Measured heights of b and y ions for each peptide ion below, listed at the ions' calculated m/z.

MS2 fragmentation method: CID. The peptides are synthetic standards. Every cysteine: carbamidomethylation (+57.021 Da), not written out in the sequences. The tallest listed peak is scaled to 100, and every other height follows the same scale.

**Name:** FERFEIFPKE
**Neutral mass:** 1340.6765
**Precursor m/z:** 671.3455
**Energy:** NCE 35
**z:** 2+
peak_mz|Abund|annotation
276.155|5|y2+
277.118|2|b2+
355.169|2|b5++
373.208|35|y3+
433.219|2|b3+
520.277|11|y4+
533.290|8|y8++
580.288|2|b4+
597.811|7|y9++
633.361|6|y5+
709.330|11|b5+
822.414|18|b6+
909.472|1|y7+
969.483|100|b7+
1065.573|1|y8+
1066.536|2|b8+
1194.631|3|b9+

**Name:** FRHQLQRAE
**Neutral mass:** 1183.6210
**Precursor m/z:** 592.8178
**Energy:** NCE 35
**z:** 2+
peak_mz|Abund|annotation
219.098|4|y2+
304.177|13|b2+
308.674|1|y5++
372.704|4|y6++
375.199|8|y3+
405.722|14|b6++
441.236|27|b3+
483.773|77|b7++
503.257|13|y4+
519.291|100|b8++
569.294|18|b4+
616.341|18|y5+
682.378|10|b5+
744.400|51|y6+
810.437|14|b6+
881.459|68|y7+
966.538|5|b7+
1037.560|6|y8+

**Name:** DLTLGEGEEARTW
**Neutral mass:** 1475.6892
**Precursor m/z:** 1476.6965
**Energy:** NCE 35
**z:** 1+
peak_mz|Abund|annotation
533.283|11|y4+
662.326|8|y5+
848.390|25|y7+
977.432|1|y8+
1034.454|3|y9+
1147.538|3|y10+
1171.559|9|b11+
1248.585|4|y11+
1272.607|5|b12+
1361.670|100|y12+

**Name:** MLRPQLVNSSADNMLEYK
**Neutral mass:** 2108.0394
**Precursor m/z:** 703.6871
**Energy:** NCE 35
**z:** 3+
peak_mz|Abund|annotation
220.113|1|y3++
245.132|6|b2+
310.176|50|y2+
313.676|5|b5++
342.175|3|y5++
370.218|16|b6++
399.197|3|y6++
401.233|12|b3+
419.752|76|b7++
439.219|46|y3+
456.710|4|y7++
476.773|49|b8++
492.229|5|y8++
498.286|4|b4+
520.289|47|b9++
535.745|6|y9++
552.303|29|y4+
563.805|67|b10++
579.261|12|y10++
599.324|74|b11++
626.344|9|b5+
636.282|54|y11++
656.838|16|b12++
683.343|20|y5+
685.816|24|y12++
713.859|9|b13++
739.428|37|b6+
742.359|4|y13++
779.379|37|b14++
797.386|23|y6+
806.388|3|y14++
835.921|84|b15++
838.497|54|b7+
854.914|17|y15++
900.443|100|b16++
912.413|83|y7+
932.965|4|y16++
952.540|18|b8+
981.974|57|b17++
983.450|100|y8+
1039.572|4|b9+
1070.482|34|y9+
1126.604|3|b10+
1157.514|20|y10+
1197.641|2|b11+
1271.557|24|y11+

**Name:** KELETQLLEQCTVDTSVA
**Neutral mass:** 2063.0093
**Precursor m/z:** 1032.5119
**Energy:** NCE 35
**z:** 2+
peak_mz|Abund|annotation
371.229|5|b3+
492.230|5|y5+
500.271|7|b4+
542.798|4|b9++
591.298|4|y6+
601.319|8|b5+
686.842|4|b11++
692.346|5|y7+
729.378|17|b6+
737.366|7|b12++
786.901|7|b13++
842.462|36|b7+
844.414|27|b14++
852.377|16|y8+
894.938|40|b15++
938.454|33|b16++
955.546|87|b8+
980.435|49|y9+
987.988|100|b17++
1084.589|47|b9+
1109.478|21|y10+
1212.647|29|b10+
1222.562|13|y11+
1335.646|9|y12+
1372.678|15|b11+
1463.705|4|y13+
1473.725|5|b12+
1564.752|3|y14+
1572.794|32|b13+
1687.821|4|b14+
1693.795|3|y15+
1806.879|4|y16+

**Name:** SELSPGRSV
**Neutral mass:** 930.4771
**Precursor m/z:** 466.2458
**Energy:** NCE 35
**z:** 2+
peak_mz|Abund|annotation
205.118|2|y2+
217.082|39|b2+
258.150|9|y5++
330.166|28|b3+
358.208|15|y7++
407.706|3|b8++
417.198|54|b4+
418.241|12|y4+
514.251|3|b5+
515.294|100|y5+
602.326|61|y6+
715.410|45|y7+
727.373|4|b7+

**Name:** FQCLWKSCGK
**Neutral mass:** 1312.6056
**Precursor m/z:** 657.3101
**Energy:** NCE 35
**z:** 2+
peak_mz|Abund|annotation
204.134|5|y2+
276.134|48|b2+
364.165|13|y3+
383.189|8|y6++
432.215|2|b6++
436.165|36|b3+
439.731|5|y7++
451.197|62|y4+
475.731|2|b7++
519.747|74|y8++
549.249|17|b4+
555.747|5|b8++
579.292|60|y5+
584.257|20|b9++
735.328|29|b5+
765.371|78|y6+
863.423|3|b6+
878.455|38|y7+
950.455|10|b7+
1038.486|100|y8+
1110.486|7|b8+
1167.507|8|b9+

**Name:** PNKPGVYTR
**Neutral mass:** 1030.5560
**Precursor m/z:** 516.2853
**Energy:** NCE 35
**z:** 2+
peak_mz|Abund|annotation
175.119|1|y1+
212.103|19|b2+
340.198|17|b3+
410.737|14|y7++
437.251|2|b4+
439.230|5|y3+
467.759|11|y8++
494.272|7|b5+
593.341|2|b6+
595.320|5|y5+
692.373|100|y6+
820.468|10|y7+

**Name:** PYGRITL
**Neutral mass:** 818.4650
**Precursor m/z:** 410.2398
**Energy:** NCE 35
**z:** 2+
peak_mz|Abund|annotation
132.102|2|y1+
233.150|54|y2+
237.627|1|b4++
261.123|15|b2+
280.182|2|y5++
294.169|2|b5++
344.692|26|b6++
361.713|2|y6++
474.246|3|b4+
502.335|1|y4+
559.356|100|y5+
587.330|5|b5+
688.378|5|b6+
722.420|57|y6+